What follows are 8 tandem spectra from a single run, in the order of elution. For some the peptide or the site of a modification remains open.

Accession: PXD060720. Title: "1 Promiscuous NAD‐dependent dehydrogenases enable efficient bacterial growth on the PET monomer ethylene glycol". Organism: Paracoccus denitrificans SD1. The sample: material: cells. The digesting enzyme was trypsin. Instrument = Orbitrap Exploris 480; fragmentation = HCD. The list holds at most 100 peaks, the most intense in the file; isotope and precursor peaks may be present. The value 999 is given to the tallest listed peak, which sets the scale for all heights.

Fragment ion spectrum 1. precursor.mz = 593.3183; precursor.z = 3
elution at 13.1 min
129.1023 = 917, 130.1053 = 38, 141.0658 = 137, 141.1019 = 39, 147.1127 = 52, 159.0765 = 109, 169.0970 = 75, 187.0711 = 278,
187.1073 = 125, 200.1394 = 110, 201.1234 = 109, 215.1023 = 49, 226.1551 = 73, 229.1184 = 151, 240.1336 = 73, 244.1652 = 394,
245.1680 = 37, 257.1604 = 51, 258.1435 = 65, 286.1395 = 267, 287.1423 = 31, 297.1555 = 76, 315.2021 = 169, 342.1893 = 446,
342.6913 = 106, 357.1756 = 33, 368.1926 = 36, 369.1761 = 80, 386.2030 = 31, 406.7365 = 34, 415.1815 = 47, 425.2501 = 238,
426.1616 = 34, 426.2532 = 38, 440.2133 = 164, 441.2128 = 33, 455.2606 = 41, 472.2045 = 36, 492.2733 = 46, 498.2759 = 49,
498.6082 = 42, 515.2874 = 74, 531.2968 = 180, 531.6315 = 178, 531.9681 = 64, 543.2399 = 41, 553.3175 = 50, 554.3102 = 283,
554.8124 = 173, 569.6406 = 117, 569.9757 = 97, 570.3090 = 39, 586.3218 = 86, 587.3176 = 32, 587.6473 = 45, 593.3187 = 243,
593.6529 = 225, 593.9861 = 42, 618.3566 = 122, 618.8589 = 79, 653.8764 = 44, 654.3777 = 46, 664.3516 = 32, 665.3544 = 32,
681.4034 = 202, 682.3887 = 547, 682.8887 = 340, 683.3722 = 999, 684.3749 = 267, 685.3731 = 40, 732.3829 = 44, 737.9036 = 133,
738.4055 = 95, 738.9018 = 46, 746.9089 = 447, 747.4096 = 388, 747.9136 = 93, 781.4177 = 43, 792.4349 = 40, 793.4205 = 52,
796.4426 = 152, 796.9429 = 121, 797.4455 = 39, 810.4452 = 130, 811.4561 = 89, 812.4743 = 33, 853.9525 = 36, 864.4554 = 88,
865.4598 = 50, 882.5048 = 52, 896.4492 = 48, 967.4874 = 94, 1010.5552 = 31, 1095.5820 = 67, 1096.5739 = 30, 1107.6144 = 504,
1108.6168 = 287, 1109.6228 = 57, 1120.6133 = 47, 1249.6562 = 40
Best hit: ADVEGAKPGAAKPAAEAPK
Assignment confidence: very high, 99%
Monoisotopic mass: 1776.9370 Da
Error: -2.2 ppm
Interpreted peaks: 129.10 y(1)-H2O+ | 130.11 y(1)-H2O+ iso1 | 141.10 PA-CO internal | 147.11 y(1)+ | 159.08 a(2)+ | 169.10 PA internal | 187.07 b(2)+ | 187.11 DV-CO internal | 200.14 AK internal | 201.12 VE-CO internal | 215.10 DV internal | 226.16 y(2)-H2O+ | 229.12 VE internal | 240.13 PAA internal | 244.17 y(2)+ | 245.17 y(2)+ iso1 | 257.16 GAK internal | 258.14 y(5)++ | 286.14 b(3)+ | 287.14 b(3)+ iso1 | 297.16 PGAA internal | 315.20 y(3)+ | 342.19 y(7)++ | 342.69 y(7)++ iso1 | 357.18 VEGA internal | 369.18 PAAE internal | 386.20 EGAK internal | 415.18 b(4)+ | 425.25 PGAAK internal | 426.25 PGAAK internal iso1 | 440.21 b(10)-NH3++ | 472.20 b(5)+ | 498.28 y(16)+++ | 498.61 y(16)+++ iso1 | 515.29 y(5)+ | 531.30 y(17)+++ | 531.63 y(17)+++ iso1 | 531.97 y(17)+++ iso2 | 543.24 b(6)+ | 554.31 y(12)++ | 554.81 y(12)++ iso1 | 569.64 y(18)+++ | 569.98 y(18)+++ iso1 | 570.31 y(18)+++ iso2 | 586.32 y(6)+ | 587.32 precursor-H2O+++ | 587.65 precursor-NH3+++ | 593.32 precursor+++ | 593.65 precursor+++ iso1 | 593.99 precursor+++ iso2 | 618.36 y(13)++ | 618.86 y(13)++ iso1 | 653.88 y(14)++ | 654.38 y(14)++ iso1 | 682.39 y(15)++ | 682.89 y(15)++ iso1 | 683.37 y(7)+ | 684.37 y(7)+ iso1 | 685.37 y(7)+ iso2 | 732.38 b(16)++ | 737.90 y(16)-H2O++ | 738.41 y(16)-H2O++ iso1 | 738.90 y(16)-H2O++ iso2 | 746.91 y(16)++ | 747.41 y(16)++ iso1 | 747.91 y(16)++ iso2 | 796.44 y(17)++ | 796.94 y(17)++ iso1 | 797.45 y(17)++ iso2 | 853.95 y(18)++ | 882.50 y(9)+ | 896.45 b(10)+ | 967.49 b(11)+ | 1010.56 y(11)+ | 1095.58 b(12)+ | 1107.61 y(12)+ | 1108.62 y(12)+ iso1 | 1109.62 y(12)+ iso2

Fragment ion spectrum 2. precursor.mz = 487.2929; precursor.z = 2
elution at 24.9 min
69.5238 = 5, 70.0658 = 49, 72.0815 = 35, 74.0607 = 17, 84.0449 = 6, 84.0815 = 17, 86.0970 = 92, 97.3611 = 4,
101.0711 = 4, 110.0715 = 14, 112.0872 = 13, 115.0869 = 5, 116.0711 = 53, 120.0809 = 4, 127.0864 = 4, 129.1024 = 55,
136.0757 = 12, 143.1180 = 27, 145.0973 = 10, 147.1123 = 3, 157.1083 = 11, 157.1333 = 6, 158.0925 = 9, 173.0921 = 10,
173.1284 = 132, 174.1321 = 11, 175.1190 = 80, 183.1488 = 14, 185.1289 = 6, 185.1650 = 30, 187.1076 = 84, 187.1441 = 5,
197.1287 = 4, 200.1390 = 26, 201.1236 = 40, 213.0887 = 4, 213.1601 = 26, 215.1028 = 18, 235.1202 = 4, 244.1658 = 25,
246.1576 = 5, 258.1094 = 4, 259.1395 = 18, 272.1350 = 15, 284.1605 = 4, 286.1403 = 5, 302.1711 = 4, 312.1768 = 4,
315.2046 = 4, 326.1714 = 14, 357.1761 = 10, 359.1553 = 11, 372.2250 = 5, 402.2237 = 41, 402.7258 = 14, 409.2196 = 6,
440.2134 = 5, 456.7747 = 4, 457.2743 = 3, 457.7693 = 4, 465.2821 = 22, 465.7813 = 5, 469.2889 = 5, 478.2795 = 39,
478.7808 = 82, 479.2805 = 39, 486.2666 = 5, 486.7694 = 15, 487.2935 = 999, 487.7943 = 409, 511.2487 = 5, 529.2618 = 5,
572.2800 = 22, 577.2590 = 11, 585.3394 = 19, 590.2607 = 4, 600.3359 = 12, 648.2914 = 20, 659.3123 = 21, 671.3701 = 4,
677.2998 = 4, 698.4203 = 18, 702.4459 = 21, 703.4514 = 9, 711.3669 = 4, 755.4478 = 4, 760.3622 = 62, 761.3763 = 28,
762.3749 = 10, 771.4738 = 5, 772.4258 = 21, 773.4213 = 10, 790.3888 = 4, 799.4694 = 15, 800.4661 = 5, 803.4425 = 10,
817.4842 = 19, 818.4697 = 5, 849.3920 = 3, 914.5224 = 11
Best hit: RDTLVLTR
Assignment confidence: moderate, 65%
Alternatives: RDTLVITR - very low, 30%
Interpreted peaks (first sequence): 72.08 immonium V | 74.06 immonium T | 86.10 immonium L/I | 112.09 immonium R-NH3 | 157.11 y(1)-H2O+ | 158.09 y(1)-NH3+ | 175.12 y(1)+ | 235.12 b(4)-NH3++ | 259.14 y(2)-NH3+ | 272.14 b(2)+ | 284.16 b(5)-H2O++ | 372.23 y(3)-NH3+ | 478.28 precursor-H2O++ | 478.78 precursor-NH3++ | 479.28 precursor-NH3++ iso1 | 487.29 precursor++ | 487.79 precursor++ iso1 | 585.34 b(5)+ | 698.42 b(6)+ | 702.45 y(6)+ | 703.45 y(6)+ iso1 | 771.47 a(7)+ | 799.47 b(7)+ | 800.47 b(7)+ iso1 | 817.48 y(7)+

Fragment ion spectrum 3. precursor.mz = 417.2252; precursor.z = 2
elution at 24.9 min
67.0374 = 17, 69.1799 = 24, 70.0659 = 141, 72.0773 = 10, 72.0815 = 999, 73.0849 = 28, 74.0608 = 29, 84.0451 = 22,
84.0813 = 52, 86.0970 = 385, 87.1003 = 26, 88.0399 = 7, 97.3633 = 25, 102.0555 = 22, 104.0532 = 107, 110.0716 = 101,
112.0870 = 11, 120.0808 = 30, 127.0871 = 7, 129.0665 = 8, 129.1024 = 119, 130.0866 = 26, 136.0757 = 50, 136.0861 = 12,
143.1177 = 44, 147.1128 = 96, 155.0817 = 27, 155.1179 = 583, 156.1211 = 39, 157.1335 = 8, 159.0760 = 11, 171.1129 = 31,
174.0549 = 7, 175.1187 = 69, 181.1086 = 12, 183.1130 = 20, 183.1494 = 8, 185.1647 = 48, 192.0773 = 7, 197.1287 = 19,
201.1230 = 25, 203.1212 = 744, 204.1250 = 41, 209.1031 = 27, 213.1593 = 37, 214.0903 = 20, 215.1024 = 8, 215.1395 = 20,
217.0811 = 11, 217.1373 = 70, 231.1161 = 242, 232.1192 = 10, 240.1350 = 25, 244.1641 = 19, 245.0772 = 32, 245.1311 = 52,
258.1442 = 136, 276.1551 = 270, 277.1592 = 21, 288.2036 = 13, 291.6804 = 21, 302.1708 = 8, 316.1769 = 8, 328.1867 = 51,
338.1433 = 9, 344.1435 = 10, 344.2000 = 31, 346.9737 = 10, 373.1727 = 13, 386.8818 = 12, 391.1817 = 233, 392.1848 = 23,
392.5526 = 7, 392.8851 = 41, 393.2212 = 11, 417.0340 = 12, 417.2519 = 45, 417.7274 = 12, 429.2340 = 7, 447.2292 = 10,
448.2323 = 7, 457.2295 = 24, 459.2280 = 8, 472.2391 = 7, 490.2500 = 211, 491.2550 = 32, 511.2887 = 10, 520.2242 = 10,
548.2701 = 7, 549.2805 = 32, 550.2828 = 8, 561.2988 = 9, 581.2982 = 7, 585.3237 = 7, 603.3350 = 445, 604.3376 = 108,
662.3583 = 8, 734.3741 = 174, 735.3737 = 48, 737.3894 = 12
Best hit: VMIVDEK
Assignment confidence: very high, 99%
Monoisotopic mass: 832.4364 Da
Error: -0.7 ppm
Interpreted peaks: 72.08 immonium V | 73.08 immonium V iso1 | 84.05 immonium E-H2O | 84.08 immonium K-NH3 | 86.10 immonium L/I | 87.10 immonium L/I iso1 | 88.04 immonium D | 102.06 immonium E | 104.05 immonium M | 129.10 y(1)-H2O+ | 130.09 y(1)-NH3+ | 147.11 y(1)+ | 185.16 IV-CO internal | 203.12 a(2)+ | 204.13 a(2)+ iso1 | 213.16 IV internal | 215.10 VD internal | 217.08 DE-CO internal | 217.14 MI-CO internal | 231.12 b(2)+ | 232.12 b(2)+ iso1 | 245.08 DE internal | 245.13 MI internal | 258.14 y(2)-H2O+ | 276.16 y(2)+ | 277.16 y(2)+ iso1 | 302.17 y(5)++ | 328.19 IVD internal | 344.14 VDE internal | 344.20 b(3)+ | 373.17 y(3)-H2O+ | 391.18 y(3)+ | 392.18 y(3)+ iso1 | 457.23 IVDE internal | 459.23 MIVD internal | 472.24 y(4)-H2O+ | 490.25 y(4)+ | 491.26 y(4)+ iso1 | 585.32 y(5)-H2O+ | 603.34 y(5)+ | 604.34 y(5)+ iso1 | 734.37 y(6)+ | 735.37 y(6)+ iso1

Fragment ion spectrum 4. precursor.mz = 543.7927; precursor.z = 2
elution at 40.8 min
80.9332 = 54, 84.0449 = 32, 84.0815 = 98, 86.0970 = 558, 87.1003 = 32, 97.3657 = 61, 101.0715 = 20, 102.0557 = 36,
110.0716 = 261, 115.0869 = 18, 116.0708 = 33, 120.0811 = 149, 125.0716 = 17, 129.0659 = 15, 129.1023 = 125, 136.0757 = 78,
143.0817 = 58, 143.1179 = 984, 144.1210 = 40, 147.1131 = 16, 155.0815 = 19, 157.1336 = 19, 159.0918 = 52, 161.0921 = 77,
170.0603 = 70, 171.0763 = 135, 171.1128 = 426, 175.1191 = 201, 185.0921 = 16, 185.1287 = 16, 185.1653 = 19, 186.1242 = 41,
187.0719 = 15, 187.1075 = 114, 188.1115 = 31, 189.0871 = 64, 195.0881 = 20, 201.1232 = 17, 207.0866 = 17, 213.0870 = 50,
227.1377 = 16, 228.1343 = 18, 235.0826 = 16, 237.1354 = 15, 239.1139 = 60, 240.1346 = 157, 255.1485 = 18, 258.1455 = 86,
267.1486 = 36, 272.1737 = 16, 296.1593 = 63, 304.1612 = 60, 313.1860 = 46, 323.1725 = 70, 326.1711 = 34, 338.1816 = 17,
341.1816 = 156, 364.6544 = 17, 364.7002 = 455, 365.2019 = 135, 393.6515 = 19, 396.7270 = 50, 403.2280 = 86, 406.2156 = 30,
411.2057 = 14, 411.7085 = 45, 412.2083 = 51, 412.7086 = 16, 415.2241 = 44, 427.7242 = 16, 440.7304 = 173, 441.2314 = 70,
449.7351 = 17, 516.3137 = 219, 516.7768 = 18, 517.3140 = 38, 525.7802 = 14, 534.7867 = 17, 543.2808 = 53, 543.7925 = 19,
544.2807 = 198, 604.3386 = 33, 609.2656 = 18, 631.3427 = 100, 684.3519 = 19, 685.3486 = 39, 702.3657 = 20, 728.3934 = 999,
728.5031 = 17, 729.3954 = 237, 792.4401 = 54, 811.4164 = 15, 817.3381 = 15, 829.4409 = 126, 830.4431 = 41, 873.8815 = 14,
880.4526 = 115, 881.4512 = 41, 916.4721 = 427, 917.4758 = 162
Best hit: GLSTPDLVER
Assignment confidence: very high, 99%
Monoisotopic mass: 1085.5717 Da
Error: -0.8 ppm
Interpreted peaks: 84.04 immonium E-H2O | 86.10 immonium L/I | 87.10 immonium L/I iso1 | 102.06 immonium E | 143.12 a(2)+ | 144.12 a(2)+ iso1 | 161.09 ST-CO internal | 171.08 ST-H2O internal | 171.11 b(2)+ | 175.12 y(1)+ | 185.09 PD-CO internal | 189.09 ST internal | 201.12 LS internal | 213.09 PD internal | 240.13 b(3)-H2O+ | 258.15 b(3)+ | 304.16 y(2)+ | 326.17 PDL internal | 341.18 b(4)-H2O+ | 364.70 y(6)++ | 365.20 y(6)++ iso1 | 403.23 y(3)+ | 406.22 y(7)-H2O++ | 415.22 y(7)++ | 449.74 y(8)-H2O++ | 516.31 y(4)+ | 517.31 y(4)+ iso1 | 534.79 precursor-H2O++ | 543.79 precursor++ | 631.34 y(5)+ | 684.35 b(7)+ | 728.39 y(6)+ | 729.40 y(6)+ iso1 | 829.44 y(7)+ | 830.44 y(7)+ iso1 | 916.47 y(8)+ | 917.48 y(8)+ iso1

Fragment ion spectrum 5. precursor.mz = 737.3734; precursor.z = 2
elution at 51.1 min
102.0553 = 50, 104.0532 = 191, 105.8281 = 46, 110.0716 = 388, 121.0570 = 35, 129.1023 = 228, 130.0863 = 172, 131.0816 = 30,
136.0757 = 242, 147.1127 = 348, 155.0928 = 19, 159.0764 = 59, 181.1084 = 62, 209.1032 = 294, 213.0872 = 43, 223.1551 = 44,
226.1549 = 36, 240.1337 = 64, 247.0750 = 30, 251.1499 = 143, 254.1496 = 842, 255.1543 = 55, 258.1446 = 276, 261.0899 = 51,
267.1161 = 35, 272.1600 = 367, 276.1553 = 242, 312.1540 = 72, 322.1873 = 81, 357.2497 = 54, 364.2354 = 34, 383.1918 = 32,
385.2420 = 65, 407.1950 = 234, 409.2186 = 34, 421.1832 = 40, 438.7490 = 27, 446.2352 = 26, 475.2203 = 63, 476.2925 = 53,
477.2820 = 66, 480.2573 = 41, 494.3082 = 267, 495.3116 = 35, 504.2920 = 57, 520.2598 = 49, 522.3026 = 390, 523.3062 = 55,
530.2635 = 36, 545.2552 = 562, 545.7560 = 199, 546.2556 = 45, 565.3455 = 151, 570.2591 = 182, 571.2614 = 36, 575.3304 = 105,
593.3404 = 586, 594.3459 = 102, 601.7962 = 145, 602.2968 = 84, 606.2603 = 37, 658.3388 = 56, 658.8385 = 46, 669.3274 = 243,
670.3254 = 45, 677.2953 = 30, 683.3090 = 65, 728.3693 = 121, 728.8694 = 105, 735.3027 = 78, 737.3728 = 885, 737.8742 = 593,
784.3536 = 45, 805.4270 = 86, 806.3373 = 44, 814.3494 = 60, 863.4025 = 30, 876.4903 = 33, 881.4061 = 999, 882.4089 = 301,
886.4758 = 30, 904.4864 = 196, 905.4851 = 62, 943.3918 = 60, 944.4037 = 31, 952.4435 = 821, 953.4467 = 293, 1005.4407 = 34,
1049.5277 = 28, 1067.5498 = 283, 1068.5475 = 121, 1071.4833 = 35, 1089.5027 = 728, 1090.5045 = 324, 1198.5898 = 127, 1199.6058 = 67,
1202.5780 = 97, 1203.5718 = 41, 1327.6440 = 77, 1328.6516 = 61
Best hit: GTLLHAPDVYMEK
Assignment confidence: very high, 99%
Monoisotopic mass: 1472.7334 Da
Error: -0.7 ppm
Interpreted peaks: 102.06 immonium E | 104.05 immonium M | 110.07 immonium H | 129.10 y(1)-H2O+ | 130.09 y(1)-NH3+ | 131.08 a(2)+ | 136.08 immonium Y | 147.11 y(1)+ | 159.08 b(2)+ | 181.11 HA-CO internal | 209.10 HA internal | 213.09 PD internal | 223.16 LH-CO internal | 251.15 LH internal | 254.15 b(3)-H2O+ | 255.15 b(3)-H2O+ iso1 | 258.14 y(2)-H2O+ | 261.09 ME internal | 272.16 b(3)+ | 276.16 y(2)+ | 312.15 PDV internal | 322.19 LHA internal | 357.25 a(4)+ | 364.24 LLH internal | 383.19 APDV internal | 385.24 b(4)+ | 407.20 y(3)+ | 421.18 HAPD internal | 475.22 PDVY internal | 494.31 a(5)+ | 495.31 a(5)+ iso1 | 504.29 b(5)-H2O+ | 522.30 b(5)+ | 523.31 b(5)+ iso1 | 545.26 y(9)++ | 545.76 y(9)++ iso1 | 546.26 y(9)++ iso2 | 565.35 a(6)+ | 570.26 y(4)+ | 571.26 y(4)+ iso1 | 575.33 b(6)-H2O+ | 593.34 b(6)+ | 594.35 b(6)+ iso1 | 601.80 y(10)++ | 602.30 y(10)++ iso1 | 606.26 PDVYM internal | 658.34 y(11)++ | 658.84 y(11)++ iso1 | 669.33 y(5)+ | 670.33 y(5)+ iso1 | 728.37 precursor-H2O++ | 728.87 precursor-H2O++ iso1 | 735.30 PDVYME internal | 737.37 precursor++ | 737.87 precursor++ iso1 | 784.35 y(6)+ | 805.43 b(8)+ | 863.40 y(7)-H2O+ | 876.49 a(9)+ | 881.41 y(7)+ | 882.41 y(7)+ iso1 | 886.48 b(9)-H2O+ | 904.49 b(9)+ | 905.49 b(9)+ iso1 | 952.44 y(8)+ | 953.45 y(8)+ iso1 | 1067.55 b(10)+ | 1068.55 b(10)+ iso1 | 1071.48 y(9)-H2O+ | 1089.50 y(9)+ | 1090.50 y(9)+ iso1 | 1198.59 b(11)+ | 1202.58 y(10)+ | 1203.57 y(10)+ iso1 | 1327.64 b(12)+ | 1328.65 b(12)+ iso1

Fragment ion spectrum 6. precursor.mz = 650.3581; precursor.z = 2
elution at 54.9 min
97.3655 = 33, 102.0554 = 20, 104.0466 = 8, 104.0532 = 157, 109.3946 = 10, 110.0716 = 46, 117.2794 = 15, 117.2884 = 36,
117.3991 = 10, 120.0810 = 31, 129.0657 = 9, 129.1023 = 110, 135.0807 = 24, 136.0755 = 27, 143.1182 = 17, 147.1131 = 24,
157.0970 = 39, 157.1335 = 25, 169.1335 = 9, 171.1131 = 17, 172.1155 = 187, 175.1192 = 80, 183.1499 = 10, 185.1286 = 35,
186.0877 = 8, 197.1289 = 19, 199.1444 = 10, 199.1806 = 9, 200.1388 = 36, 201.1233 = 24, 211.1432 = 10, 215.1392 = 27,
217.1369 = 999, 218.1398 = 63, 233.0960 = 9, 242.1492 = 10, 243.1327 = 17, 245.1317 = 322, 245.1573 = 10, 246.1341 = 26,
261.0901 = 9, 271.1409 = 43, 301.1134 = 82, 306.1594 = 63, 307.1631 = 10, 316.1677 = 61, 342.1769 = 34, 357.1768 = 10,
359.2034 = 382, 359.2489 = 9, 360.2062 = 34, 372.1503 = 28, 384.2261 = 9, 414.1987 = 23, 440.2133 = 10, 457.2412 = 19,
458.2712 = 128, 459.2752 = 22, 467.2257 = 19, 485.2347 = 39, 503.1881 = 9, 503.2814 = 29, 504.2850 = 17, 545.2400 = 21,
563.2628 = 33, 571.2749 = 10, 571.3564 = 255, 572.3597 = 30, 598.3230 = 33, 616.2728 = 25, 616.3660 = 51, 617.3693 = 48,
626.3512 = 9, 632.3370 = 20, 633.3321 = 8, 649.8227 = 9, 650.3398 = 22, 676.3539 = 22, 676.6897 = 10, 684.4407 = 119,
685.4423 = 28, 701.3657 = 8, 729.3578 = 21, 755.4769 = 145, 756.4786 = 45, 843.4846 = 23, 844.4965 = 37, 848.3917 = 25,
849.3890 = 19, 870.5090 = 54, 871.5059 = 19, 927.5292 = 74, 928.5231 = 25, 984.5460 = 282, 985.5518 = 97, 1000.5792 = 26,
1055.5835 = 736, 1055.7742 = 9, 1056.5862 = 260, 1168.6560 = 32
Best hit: MIAGGDAILVPSR
Assignment confidence: very high, 99%
Monoisotopic mass: 1298.7017 Da
Error: -0.0 ppm
Interpreted peaks: 104.05 immonium M | 129.07 AG internal | 157.13 IA-CO internal | 169.13 VP-CO internal | 175.12 y(1)+ | 185.13 IA internal | 186.09 AGG internal | 197.13 VP internal | 217.14 a(2)+ | 218.14 a(2)+ iso1 | 242.15 IAG internal | 245.13 b(2)+ | 246.13 b(2)+ iso1 | 301.11 AGGD internal | 316.17 b(3)+ | 342.18 y(3)-NH3+ | 357.18 GDAI internal | 359.20 y(3)+ | 360.21 y(3)+ iso1 | 458.27 y(4)+ | 459.28 y(4)+ iso1 | 545.24 b(6)+ | 571.36 y(5)+ | 572.36 y(5)+ iso1 | 616.27 b(7)+ | 684.44 y(6)+ | 685.44 y(6)+ iso1 | 701.37 a(8)+ | 729.36 b(8)+ | 755.48 y(7)+ | 756.48 y(7)+ iso1 | 870.51 y(8)+ | 871.51 y(8)+ iso1 | 927.53 y(9)+ | 984.55 y(10)+ | 985.55 y(10)+ iso1 | 1055.58 y(11)+ | 1056.59 y(11)+ iso1 | 1168.66 y(12)+

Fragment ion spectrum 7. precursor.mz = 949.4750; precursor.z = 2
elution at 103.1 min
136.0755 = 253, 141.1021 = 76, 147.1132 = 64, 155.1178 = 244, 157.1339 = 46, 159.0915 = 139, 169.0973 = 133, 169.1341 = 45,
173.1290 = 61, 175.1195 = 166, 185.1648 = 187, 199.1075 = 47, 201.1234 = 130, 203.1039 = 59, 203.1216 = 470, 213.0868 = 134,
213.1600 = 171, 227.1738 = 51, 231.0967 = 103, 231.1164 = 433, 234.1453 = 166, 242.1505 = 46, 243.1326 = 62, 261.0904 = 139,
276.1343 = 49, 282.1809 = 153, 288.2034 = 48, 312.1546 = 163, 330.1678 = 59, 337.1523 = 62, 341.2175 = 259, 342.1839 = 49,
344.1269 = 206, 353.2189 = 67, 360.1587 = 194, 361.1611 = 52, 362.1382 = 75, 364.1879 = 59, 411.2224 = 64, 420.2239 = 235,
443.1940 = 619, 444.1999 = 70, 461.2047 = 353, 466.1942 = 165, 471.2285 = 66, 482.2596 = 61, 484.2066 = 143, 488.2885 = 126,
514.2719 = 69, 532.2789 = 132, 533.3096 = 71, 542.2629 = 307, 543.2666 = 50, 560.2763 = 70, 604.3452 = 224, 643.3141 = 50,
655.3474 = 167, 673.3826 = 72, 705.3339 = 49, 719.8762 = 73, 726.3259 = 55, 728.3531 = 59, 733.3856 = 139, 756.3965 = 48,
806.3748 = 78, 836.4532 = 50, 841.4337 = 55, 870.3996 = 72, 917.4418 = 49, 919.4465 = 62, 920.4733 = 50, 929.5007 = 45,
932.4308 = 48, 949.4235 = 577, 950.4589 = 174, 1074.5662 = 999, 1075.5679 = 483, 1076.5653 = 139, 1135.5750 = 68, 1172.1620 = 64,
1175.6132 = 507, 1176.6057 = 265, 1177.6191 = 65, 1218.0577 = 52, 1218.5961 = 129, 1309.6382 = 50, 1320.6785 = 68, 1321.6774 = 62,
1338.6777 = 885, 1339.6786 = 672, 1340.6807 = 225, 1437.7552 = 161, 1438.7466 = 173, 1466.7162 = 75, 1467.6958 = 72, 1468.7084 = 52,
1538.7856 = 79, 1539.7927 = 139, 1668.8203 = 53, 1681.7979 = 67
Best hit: VMETVYTPMIEALWSK
Assignment confidence: very high, 99%
Monoisotopic mass: 1896.9365 Da
Error: -0.6 ppm
Interpreted peaks: 136.08 immonium Y | 147.11 y(1)+ | 159.09 immonium W | 173.13 TV-CO internal | 199.11 TP internal | 201.12 TV internal | 203.10 ET-CO internal | 203.12 a(2)+ | 213.09 ET-H2O internal | 231.10 ET internal | 231.12 b(2)+ | 234.15 y(2)+ | 243.13 IE internal | 261.09 ME internal | 312.15 ETV-H2O internal | 330.17 ETV internal | 342.18 PMI internal | 344.13 MET-H2O internal | 360.16 b(3)+ | 361.16 b(3)+ iso1 | 362.14 MET internal | 364.19 TVY internal | 420.22 y(3)+ | 443.19 b(4)-H2O+ | 444.20 b(4)-H2O+ iso1 | 461.20 b(4)+ | 471.23 PMIE internal | 532.28 a(5)+ | 533.31 y(4)+ | 542.26 b(5)-H2O+ | 543.27 b(5)-H2O+ iso1 | 560.28 b(5)+ | 604.35 y(5)+ | 655.35 PMIEAL internal | 705.33 b(6)-H2O+ | 733.39 y(6)+ | 806.37 b(7)-H2O+ | 1074.57 y(9)+ | 1075.57 y(9)+ iso1 | 1076.57 y(9)+ iso2 | 1175.61 y(10)+ | 1320.68 y(11)-H2O+ | 1321.68 y(11)-H2O+ iso1 | 1338.68 y(11)+ | 1339.68 y(11)+ iso1 | 1340.68 y(11)+ iso2 | 1437.76 y(12)+ | 1438.75 y(12)+ iso1 | 1538.79 y(13)+ | 1539.79 y(13)+ iso1

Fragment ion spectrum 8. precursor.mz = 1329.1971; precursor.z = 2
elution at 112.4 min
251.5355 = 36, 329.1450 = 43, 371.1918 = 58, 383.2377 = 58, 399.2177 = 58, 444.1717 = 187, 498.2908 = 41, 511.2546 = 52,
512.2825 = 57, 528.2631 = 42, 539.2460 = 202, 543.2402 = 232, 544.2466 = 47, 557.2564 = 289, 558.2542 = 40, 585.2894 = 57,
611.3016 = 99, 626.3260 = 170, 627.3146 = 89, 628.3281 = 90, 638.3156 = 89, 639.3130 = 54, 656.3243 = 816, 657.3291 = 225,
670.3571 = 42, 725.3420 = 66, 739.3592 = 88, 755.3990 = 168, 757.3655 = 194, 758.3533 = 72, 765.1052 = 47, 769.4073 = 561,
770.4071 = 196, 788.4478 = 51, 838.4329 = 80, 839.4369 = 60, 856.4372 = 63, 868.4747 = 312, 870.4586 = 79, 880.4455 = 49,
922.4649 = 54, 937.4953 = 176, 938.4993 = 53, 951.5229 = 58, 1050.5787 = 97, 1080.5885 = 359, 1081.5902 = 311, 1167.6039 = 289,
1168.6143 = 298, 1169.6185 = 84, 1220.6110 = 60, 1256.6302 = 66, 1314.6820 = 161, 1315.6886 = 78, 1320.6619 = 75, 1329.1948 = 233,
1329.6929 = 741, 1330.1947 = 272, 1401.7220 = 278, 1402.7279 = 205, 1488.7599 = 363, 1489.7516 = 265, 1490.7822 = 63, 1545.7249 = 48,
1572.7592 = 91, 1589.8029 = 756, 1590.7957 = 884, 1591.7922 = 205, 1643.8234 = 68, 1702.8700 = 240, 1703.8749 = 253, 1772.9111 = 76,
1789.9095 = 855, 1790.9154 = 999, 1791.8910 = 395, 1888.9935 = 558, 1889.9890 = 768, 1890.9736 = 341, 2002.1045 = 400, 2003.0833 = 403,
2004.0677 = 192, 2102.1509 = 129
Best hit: LGAEADVIVSITSSFSPLLMNEHVK
Assignment confidence: very high, 99%
Monoisotopic mass: 2656.3782 Da
Error: +0.5 ppm
Interpreted peaks: 329.15 GAEA internal | 371.19 b(4)+ | 383.24 y(3)+ | 512.28 y(4)+ | 539.25 b(6)-H2O+ | 557.26 b(6)+ | 626.33 y(5)+ | 628.33 a(7)+ | 638.32 b(7)-H2O+ | 639.31 b(7)-H2O+ iso1 | 656.32 b(7)+ | 657.33 b(7)+ iso1 | 739.36 y(6)-H2O+ | 757.37 y(6)+ | 769.41 b(8)+ | 770.41 b(8)+ iso1 | 868.47 b(9)+ | 870.46 y(7)+ | 937.50 b(10)-H2O+ | 938.50 b(10)-H2O+ iso1 | 1050.58 b(11)-H2O+ | 1080.59 y(9)+ | 1081.59 y(9)+ iso1 | 1167.60 y(10)+ | 1168.61 y(10)+ iso1 | 1169.62 y(10)+ iso2 | 1314.68 y(11)+ | 1315.69 y(11)+ iso1 | 1320.66 precursor-NH3++ | 1329.19 precursor++ | 1401.72 y(12)+ | 1402.73 y(12)+ iso1 | 1488.76 y(13)+ | 1489.75 y(13)+ iso1 | 1490.78 b(15)+ | 1572.76 y(14)-NH3+ | 1589.80 y(14)+ | 1590.80 y(14)+ iso1 | 1591.79 y(14)+ iso2 | 1702.87 y(15)+ | 1703.87 y(15)+ iso1 | 1772.91 y(16)-NH3+ | 1789.91 y(16)+ | 1790.92 y(16)+ iso1 | 1888.99 y(17)+ | 1889.99 y(17)+ iso1